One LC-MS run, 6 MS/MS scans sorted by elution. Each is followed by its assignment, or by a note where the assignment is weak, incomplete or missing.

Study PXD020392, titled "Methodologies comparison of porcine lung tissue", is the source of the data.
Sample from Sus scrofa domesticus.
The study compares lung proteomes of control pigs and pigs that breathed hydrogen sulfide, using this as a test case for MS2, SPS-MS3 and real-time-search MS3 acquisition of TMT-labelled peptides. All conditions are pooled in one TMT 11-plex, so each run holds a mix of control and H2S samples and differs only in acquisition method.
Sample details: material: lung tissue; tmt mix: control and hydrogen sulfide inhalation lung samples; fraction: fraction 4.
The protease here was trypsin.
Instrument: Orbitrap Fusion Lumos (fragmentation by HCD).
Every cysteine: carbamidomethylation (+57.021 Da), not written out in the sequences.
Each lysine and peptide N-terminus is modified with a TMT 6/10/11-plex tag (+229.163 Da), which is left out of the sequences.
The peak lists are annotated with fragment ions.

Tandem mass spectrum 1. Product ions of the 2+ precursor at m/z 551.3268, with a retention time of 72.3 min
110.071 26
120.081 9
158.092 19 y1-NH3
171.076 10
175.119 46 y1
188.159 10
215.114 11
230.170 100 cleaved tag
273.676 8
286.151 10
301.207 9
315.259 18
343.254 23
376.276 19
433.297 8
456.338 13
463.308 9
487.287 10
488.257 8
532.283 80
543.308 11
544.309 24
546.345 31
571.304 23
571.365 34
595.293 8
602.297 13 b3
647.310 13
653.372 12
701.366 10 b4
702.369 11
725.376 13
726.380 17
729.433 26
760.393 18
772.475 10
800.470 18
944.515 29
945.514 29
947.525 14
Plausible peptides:
#1 EDQVILR, 50%

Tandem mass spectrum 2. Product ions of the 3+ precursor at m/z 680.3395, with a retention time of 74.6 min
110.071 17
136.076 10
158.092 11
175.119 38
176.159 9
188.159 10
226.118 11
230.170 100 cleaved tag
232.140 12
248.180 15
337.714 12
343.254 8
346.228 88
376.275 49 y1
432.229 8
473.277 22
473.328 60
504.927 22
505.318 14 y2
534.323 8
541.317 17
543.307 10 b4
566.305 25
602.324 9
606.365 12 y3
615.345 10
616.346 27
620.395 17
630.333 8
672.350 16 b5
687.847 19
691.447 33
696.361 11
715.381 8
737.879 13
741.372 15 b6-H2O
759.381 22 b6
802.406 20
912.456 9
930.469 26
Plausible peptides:
#1 GGQAESMASGAEQTEK, 90%

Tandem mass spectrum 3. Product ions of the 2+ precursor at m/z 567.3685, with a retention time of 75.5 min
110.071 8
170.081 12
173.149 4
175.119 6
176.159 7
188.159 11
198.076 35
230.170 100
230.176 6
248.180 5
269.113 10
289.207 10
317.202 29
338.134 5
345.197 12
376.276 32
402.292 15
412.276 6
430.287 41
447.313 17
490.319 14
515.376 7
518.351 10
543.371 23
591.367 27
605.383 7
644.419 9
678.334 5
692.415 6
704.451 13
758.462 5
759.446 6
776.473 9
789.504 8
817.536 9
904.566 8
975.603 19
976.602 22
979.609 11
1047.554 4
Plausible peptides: no peptide assigned

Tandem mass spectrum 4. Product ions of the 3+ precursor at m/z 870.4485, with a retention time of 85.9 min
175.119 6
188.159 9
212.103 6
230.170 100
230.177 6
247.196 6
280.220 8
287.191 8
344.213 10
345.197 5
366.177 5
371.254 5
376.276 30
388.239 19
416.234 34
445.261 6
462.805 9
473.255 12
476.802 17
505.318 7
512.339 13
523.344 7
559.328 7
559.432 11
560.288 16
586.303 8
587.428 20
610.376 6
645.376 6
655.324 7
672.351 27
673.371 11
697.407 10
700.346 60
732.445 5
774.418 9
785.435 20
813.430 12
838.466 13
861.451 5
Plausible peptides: no confident match

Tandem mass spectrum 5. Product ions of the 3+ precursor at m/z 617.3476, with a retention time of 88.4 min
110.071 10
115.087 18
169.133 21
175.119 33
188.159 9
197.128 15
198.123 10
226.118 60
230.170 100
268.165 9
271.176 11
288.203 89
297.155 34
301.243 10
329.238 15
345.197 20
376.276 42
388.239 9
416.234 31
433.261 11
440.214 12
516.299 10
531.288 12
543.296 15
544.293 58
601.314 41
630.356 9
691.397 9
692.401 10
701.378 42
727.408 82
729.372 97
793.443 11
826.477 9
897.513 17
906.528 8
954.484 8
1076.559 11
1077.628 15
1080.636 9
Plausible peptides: no peptide assigned
Some peaks fit a peptide that may have been co-isolated: DAQGQPQAVPVAGDLR (3+), giving 175.119 y1, 288.203 y2, 416.234 b2, 531.288 y5, 544.293 b3, 601.314 b4, 630.356 y6, 727.408 y7, 729.372 b5, 826.477 y8, 897.513 y9, 954.484 b7

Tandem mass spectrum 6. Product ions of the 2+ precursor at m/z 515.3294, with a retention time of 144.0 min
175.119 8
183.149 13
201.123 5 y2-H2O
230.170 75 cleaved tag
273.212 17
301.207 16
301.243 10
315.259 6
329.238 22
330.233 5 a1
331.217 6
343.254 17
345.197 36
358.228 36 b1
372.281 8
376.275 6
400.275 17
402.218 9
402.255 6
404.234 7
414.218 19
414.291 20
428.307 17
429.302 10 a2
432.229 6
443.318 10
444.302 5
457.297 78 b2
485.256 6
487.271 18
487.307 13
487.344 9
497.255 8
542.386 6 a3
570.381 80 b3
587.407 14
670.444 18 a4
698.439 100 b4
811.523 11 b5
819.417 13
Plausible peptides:
#1 QVLQLLS, 35%